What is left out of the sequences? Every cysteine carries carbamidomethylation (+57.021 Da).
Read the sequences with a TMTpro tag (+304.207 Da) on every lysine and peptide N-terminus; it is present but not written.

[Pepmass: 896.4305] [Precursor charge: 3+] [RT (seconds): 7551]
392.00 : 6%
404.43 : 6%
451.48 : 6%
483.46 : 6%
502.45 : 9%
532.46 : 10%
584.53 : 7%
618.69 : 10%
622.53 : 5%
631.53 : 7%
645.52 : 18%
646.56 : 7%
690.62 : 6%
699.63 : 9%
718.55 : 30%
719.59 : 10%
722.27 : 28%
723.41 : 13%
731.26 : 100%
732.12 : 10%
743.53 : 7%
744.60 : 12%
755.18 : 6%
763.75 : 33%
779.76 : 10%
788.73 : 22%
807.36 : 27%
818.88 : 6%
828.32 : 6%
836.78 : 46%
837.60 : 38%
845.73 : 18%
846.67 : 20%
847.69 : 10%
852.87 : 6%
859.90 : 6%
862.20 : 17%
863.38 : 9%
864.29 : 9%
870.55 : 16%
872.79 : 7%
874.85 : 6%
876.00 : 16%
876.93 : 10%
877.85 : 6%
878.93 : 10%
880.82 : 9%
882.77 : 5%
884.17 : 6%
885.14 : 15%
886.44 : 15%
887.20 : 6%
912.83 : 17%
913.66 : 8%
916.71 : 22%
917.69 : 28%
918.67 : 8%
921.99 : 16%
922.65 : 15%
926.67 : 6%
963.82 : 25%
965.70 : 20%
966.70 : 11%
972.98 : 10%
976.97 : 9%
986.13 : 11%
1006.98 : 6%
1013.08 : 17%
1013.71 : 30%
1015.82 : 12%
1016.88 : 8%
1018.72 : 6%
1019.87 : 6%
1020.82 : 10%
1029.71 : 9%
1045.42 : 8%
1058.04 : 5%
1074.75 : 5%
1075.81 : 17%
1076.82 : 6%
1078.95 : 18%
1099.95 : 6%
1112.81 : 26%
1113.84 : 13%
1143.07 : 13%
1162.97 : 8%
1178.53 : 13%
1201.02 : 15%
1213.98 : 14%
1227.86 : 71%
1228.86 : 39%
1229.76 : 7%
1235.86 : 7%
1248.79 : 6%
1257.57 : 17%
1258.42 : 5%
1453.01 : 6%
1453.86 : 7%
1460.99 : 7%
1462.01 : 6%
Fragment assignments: 502.45 = y(4), 631.53 = y(5), 718.55 = y(6), 846.67 = y(7), 917.69 = y(8), 1018.72 = y(9), 1075.81 = y(10), 1235.86 = y(11), 618.69 = y(11) 2+, 1460.99 = y(13), 731.26 = y(13) 2+, 788.73 = y(14) 2+, 862.20 = y(15) 2+, 926.67 = y(16) 2+, 622.53 = b(2), 836.78 = b(4), 965.70 = b(5), 1112.81 = b(6), 1227.86 = b(7), 1453.01 = b(9), 807.36 = b(10) 2+, 1201.02 = b(18) 2+, 1257.57 = b(19) 2+, 912.83 = b(13)-H2O 2+, 719.59 = y(6) isotope, 847.69 = y(7) isotope, 918.67 = y(8) isotope, 966.70 = b(5) isotope, 1076.82 = y(10) isotope, 1113.84 = b(6) isotope, 1228.86 = b(7) isotope, 1462.01 = y(13) isotope
Top hit: WMTIEFDPQCGTAQSEDVLR 0.99
PTMs: only the fixed ones; Calculated mass: 2686.2692 Da; Precursor mass error: +0.2 ppm; Matched intensity: 46%; Cleavages seen: 15 of 19; Protein: E3 ubiquitin-protein ligase MYCBP2 (MYCBP2, O75592); Position in protein: 2047-2066; Organism: Homo sapiens; Observed mass: 2686.270 Da; Residues whose order the peaks leave open: W1-M2, T3-I4, P8-Q9, D17-V18

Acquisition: The sample analysed here came from Homo sapiens. The study maps protein targets of stereochemically defined, alkyne-tagged tryptoline acrylamide electrophiles (stereoprobes) in human cancer cells. It combines protein-directed and cysteine-directed activity-based protein profiling of compound-treated cells. Each run appears to combine several compound treatments in one multiplexed sample. Conditions of this sample: strain: Ramos; material: cells. Digestion of the proteins employed trypsin. Precursor fragmentation: CID. MS2 resolution: low (0.5 m/z tolerance).